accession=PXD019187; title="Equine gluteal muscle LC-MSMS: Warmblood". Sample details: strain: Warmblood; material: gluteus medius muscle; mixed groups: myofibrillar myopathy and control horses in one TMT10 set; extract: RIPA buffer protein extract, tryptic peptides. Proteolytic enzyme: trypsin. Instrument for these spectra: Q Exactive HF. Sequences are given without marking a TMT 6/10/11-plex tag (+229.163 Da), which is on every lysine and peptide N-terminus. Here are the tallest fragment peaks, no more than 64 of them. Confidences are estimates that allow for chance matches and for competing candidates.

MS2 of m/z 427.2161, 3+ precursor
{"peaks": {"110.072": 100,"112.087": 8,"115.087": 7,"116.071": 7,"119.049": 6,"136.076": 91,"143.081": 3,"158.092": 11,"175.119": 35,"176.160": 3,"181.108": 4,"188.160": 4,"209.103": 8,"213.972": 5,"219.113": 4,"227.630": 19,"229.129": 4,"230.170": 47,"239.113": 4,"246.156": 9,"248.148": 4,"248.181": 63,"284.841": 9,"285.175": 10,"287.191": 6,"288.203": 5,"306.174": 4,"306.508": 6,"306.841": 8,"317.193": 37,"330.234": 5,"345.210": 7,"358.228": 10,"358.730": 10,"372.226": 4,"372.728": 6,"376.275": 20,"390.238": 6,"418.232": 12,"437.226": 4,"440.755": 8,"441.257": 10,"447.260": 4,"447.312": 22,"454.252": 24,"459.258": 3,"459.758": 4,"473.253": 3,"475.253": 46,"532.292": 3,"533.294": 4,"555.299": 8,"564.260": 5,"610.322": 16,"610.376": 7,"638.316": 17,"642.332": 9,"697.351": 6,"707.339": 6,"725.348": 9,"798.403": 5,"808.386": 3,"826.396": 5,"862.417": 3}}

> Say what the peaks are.
m/z 110.072: imm(H)
m/z 136.076: imm(Y)
m/z 230.170: cleaved tag
m/z 475.253: b3
m/z 317.193: y3
m/z 175.119: y1
m/z 454.252: y4
m/z 227.630: y4 2+
m/z 638.316: b4
m/z 610.322: a4
m/z 418.232: b2
m/z 158.092: y1-NH3
m/z 246.156: y2
m/z 642.332: y6
m/z 725.348: b5
m/z 209.103: HA internal
m/z 555.299: y5
m/z 112.087: imm(R-NH3)
m/z 115.087: AA-CO internal
m/z 697.351: a5
m/z 390.238: a2
m/z 707.339: b5-H2O
m/z 287.191: b1
m/z 826.396: b6
m/z 798.403: a6
m/z 239.113: TH internal
m/z 447.260: a3
m/z 229.129: y2-NH3
m/z 437.226: y4-NH3
m/z 181.108: HA-CO internal
m/z 143.081: AA internal
m/z 862.417: y8
m/z 808.386: b6-H2O

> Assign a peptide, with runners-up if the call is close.
1) GMGYSTHAAR [secure]

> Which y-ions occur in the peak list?
y1, y2, y3, y4, y5, y6 and y8.

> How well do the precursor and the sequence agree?
Theoretical m/z 427.2187; mass error -6.0 ppm.